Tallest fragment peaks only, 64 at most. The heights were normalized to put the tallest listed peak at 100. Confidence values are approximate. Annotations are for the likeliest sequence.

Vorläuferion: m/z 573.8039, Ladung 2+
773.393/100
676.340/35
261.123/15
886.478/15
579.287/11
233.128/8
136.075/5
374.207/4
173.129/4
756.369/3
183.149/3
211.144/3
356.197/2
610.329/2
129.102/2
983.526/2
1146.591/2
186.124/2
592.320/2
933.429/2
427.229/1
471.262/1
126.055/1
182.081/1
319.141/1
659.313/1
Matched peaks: 182.081 [y1] | 579.287 [y5] | 676.340 [y6] | 773.393 [y7] | 886.478 [y8] | 983.526 [y9] | 261.123 [b2] | 374.207 [b3] | 471.262 [b4] | 659.313 [y6-NH3] | 756.369 [y7-NH3] | 356.197 [b3-H2O] | 233.128 [a2] | 1146.591 [precursor] | 183.149 [int PL-CO] | 211.144 [int PL] | 592.320 [int PPPSGR] | 136.075 [immonium Y]
Possible identities:
* YPLPPPSGRY, near certain
Calculated monoisotopic mass: 1145.5869 Da
Matched intensity: 93%
Backbone bonds with an ion: 6 of 9
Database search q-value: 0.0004
Protein: 5'-3' exoribonuclease 2 (XRN2, Q9H0D6)
Stretches of unproven order: P6-R9

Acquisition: The biological material was derived from Homo sapiens. Digestion protocol: none (no protease). Acquisition was done on Q Exactive.